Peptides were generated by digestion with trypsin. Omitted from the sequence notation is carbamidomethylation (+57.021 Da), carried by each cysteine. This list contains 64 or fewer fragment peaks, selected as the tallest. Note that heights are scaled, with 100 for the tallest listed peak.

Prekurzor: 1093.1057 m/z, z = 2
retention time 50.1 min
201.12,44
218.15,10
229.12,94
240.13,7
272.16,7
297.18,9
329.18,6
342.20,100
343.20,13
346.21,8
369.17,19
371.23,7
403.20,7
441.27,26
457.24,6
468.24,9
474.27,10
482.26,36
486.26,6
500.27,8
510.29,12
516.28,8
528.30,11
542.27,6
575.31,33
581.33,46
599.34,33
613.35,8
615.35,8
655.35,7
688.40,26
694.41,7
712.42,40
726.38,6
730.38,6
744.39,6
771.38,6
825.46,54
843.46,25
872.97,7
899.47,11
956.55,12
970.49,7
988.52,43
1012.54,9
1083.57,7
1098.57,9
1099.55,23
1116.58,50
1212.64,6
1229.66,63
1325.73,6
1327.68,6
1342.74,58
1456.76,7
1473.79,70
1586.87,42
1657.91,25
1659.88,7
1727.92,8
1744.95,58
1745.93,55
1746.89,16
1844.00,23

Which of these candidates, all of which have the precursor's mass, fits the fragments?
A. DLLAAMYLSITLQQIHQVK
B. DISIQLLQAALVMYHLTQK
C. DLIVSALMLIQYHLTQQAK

Answer: C (DLIVSALMLIQYHLTQQAK). Matches among the b and y ions: 3 for A, 1 for B and 24 for C.

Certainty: firm
Fragment matches:
218.15  y(2)
346.21  y(3)
474.27  y(4)
575.31  y(5)
688.40  y(6)
825.46  y(7)
988.52  y(8)
1116.58  y(9)
1229.66  y(10)
1342.74  y(11)
1473.79  y(12)
1586.87  y(13)
1657.91  y(14)
1744.95  y(15)
872.97  y(15)^2+
1844.00  y(16)
229.12  b(2)
342.20  b(3)
441.27  b(4)
528.30  b(5)
599.34  b(6)
712.42  b(7)
843.46  b(8)
956.55  b(9)
329.18  y(3)-NH3
457.24  y(4)-NH3
1098.57  y(9)-H2O
1099.55  y(9)-NH3
1212.64  y(10)-NH3
1325.73  y(11)-NH3
1456.76  y(12)-NH3
1727.92  y(15)-NH3
510.29  b(5)-H2O
581.33  b(6)-H2O
694.41  b(7)-H2O
201.12  a(2)
272.16  int(SAL)
371.23  int(IVSA)
403.20  int(SALM)
542.27  int(IQYH)